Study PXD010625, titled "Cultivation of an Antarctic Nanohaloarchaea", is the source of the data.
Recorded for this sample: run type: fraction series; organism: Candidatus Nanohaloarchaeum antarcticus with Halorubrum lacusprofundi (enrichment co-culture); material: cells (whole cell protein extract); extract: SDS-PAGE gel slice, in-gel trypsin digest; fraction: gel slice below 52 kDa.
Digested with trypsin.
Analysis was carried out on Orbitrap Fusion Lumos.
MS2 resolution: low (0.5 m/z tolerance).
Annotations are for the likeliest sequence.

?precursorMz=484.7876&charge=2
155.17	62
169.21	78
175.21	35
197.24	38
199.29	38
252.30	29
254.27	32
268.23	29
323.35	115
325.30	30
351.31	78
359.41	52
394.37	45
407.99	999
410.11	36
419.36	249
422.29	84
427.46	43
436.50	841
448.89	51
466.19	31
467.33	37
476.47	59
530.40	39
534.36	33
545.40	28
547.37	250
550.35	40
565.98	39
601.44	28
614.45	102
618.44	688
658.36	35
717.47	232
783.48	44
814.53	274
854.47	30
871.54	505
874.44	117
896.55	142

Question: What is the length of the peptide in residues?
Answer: It has 9 residues.

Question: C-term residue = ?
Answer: R = arginine.

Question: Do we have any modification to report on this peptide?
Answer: No, none to report.

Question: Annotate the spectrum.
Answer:
| m/z | ion |
|---|---|
| 175.21 | y1 +R |
| 419.36 | y3 +PF |
| 547.37 | y4 +K |
| 618.44 | y5 +A |
| 717.47 | y6 +V |
| 359.41 | y6 2+ |
| 814.53 | y7 +P |
| 407.99 | y7 2+ |
| 871.54 | y8 +G |
| 436.50 | y8 2+ |
| 155.17 | b2 +PG |
| 252.30 | b3 +P |
| 351.31 | b4 +V |
| 422.29 | b5 +A |
| 550.35 | b6 +K |
| 530.40 | y4-NH3 |
| 601.44 | y5-NH3 |
| 854.47 | y8-NH3 |
| 394.37 | a5 |

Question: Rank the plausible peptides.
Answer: PGPVAKPFR (99%)

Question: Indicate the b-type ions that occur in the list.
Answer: b2, b3, b4, b5 and b6.